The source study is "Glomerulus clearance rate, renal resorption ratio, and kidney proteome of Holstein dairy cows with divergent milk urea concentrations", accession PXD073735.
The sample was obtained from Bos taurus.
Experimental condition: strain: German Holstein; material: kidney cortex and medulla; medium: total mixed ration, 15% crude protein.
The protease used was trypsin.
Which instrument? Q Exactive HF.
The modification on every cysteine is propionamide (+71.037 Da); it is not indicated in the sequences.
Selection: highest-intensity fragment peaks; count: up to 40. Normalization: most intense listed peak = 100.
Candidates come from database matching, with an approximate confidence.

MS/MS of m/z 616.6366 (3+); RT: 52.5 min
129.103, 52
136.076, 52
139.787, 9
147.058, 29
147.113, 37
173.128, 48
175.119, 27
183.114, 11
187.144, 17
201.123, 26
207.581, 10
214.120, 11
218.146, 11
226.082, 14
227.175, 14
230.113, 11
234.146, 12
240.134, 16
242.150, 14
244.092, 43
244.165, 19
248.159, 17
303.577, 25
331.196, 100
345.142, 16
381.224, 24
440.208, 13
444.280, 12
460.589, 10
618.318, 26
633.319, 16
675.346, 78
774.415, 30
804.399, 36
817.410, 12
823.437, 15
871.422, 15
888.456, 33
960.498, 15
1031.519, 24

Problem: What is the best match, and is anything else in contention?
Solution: NETLGGTCLNVGCIPSK
Confidence: high

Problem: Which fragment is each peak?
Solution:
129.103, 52 y1-18
136.076, 52 unassigned
139.787, 9 unassigned
147.058, 29 unassigned
147.113, 37 y1
173.128, 48 unassigned
175.119, 27 unassigned
183.114, 11 unassigned
187.144, 17 unassigned
201.123, 26 unassigned
207.581, 10 unassigned
214.120, 11 internal NV
218.146, 11 unassigned
226.082, 14 b2-18
227.175, 14 unassigned
230.113, 11 unassigned
234.146, 12 y2
240.134, 16 unassigned
242.150, 14 unassigned
244.092, 43 b2
244.165, 19 unassigned
248.159, 17 unassigned
303.577, 25 unassigned
331.196, 100 y3
345.142, 16 b3
381.224, 24 unassigned
440.208, 13 b4-18
444.280, 12 y4
460.589, 10 unassigned
618.318, 26 unassigned
633.319, 16 unassigned
675.346, 78 y6
774.415, 30 y7
804.399, 36 unassigned
817.410, 12 unassigned
823.437, 15 unassigned
871.422, 15 y8-17
888.456, 33 y8
960.498, 15 unassigned
1031.519, 24 unassigned

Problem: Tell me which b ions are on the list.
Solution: b2 and b3.

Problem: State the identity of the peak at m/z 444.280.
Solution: The peak at m/z 444.280 is the ion y4, which here means the last 4 residues (IPSK), charge 1+.

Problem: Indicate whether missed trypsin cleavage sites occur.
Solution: No.

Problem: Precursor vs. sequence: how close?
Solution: The calculated m/z equals 616.6378; accordingly, the error equals -2.0 ppm.